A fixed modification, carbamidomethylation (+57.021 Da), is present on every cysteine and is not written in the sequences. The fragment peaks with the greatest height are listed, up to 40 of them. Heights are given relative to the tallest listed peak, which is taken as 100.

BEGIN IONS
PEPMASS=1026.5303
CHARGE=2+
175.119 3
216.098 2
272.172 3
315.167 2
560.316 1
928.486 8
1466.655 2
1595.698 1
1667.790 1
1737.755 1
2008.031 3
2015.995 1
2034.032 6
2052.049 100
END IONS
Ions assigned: 2052.049 -> prec | 175.119 -> y1
Proposed peptide: ATGATIAFGEAAETGYPIRR, probability 60%
Neutral mass: 2051.046 Da

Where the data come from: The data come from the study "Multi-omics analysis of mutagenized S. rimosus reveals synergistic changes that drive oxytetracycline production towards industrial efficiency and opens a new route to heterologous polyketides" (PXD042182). Sample organism: Streptomyces rimosus subsp. rimosus. Recorded for this sample: material: cells. Protease used: trypsin. The instrument in this experiment was Q Exactive HF. The peak lists were processed by MaxQuant, which moves fragments of known charge to their 1+ m/z.